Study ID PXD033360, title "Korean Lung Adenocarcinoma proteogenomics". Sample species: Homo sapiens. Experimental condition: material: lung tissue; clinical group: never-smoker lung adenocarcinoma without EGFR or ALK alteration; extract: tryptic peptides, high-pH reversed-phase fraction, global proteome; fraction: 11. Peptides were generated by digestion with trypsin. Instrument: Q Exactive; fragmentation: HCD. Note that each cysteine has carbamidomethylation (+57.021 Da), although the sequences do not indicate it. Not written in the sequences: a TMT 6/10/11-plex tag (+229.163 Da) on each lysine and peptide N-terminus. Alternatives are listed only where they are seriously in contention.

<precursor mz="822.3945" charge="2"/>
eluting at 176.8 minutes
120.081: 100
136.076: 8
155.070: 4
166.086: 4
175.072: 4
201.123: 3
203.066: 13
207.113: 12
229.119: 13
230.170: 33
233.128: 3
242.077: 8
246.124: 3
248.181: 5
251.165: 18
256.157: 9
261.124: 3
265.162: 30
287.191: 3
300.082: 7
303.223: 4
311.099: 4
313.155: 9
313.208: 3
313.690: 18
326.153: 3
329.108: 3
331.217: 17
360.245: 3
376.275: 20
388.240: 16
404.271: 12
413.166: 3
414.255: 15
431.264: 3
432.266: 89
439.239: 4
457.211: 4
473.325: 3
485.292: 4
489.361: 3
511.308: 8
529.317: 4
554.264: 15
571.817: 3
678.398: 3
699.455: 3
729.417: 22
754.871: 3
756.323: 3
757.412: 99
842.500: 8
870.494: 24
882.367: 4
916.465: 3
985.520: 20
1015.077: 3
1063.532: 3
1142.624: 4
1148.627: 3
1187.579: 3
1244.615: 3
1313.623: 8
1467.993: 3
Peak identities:
  166.086 y1 +F
  313.155 y2 +F
  457.211 y4 +GS
  331.217 b1 +T
  432.266 b2 +T
  529.317 b3 +P
  757.412 b5 +PM
  870.494 b6 +L
  985.520 b7 +D
  1187.579 b9 +SD
  1244.615 b10 +G
  414.255 b2-H2O
  511.308 b3-H2O
  1313.623 b11-H2O
  303.223 a1
  404.271 a2
  729.417 a5
  842.500 a6
  175.072 internal DS-CO
  201.123 internal LD-CO
  203.066 internal DS
  229.119 internal LD
  326.153 internal PPM
  439.239 internal PPML
  554.264 internal PPMLD
  120.081 imm. F
  230.170 tag ion
Candidate sequences:
- TTPPMLDSDGSFF - 99%
Mods: only the fixed ones | Matched intensity: 70% | Cleavages seen: 10 of 12 | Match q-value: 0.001 | Precursor neutral mass: 1642.774 Da | Peptide ends: one end was not made by the enzyme | Residues the ladder does not order: P4-M5, S8-D9